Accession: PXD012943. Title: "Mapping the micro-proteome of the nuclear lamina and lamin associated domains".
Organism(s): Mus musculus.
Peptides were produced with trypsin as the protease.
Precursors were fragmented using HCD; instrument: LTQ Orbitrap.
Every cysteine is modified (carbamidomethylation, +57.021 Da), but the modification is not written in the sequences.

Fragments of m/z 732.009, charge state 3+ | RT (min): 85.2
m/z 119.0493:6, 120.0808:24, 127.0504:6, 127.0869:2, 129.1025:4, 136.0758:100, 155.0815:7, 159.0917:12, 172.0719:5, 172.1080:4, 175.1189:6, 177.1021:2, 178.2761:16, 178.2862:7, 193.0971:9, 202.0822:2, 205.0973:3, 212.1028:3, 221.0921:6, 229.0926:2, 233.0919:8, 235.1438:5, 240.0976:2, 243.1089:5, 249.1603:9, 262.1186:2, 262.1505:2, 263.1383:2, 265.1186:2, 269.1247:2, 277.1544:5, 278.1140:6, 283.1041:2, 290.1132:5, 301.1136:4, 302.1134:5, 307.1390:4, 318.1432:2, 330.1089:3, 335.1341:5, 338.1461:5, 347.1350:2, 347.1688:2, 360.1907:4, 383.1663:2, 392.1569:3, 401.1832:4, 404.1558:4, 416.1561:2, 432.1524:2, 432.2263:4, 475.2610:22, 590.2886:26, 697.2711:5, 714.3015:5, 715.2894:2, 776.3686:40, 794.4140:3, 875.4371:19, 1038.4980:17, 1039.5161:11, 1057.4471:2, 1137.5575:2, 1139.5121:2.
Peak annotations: y1+ +R 175.1189 | y2+ +S 262.1505 | y4+ +VN 475.2610 | y5+ +D 590.2886 | y6+ +W 776.3686 | y7+ +V 875.4371 | y8+ +Y 1038.4980 | y9+ +V 1137.5575 | b2+ +IY 277.1544 | b9+ 1057.4471 | b3-H2O+ 360.1907 | a2+ 249.1603 | NG internal 172.0719 | NS internal 202.0822 | VY-CO internal 235.1438 | VY internal 263.1383 | YT internal 265.1186 | ENG-H2O internal 283.1041 | ENG internal 301.1136 | WD internal 302.1134 | VWD internal 401.1832 | Y immonium 136.0758 | W immonium 159.0917
Rank 1: IYTYSENGEVYVWDVNSR
How sure: confident
Modifications: none
Calculated mass: 2193.0015 Da
Bonds covered: 9 of 17
Observed mass: 2193.005 Da
Stretches of unproven order: I1-Y2, T3-E9, V15-N16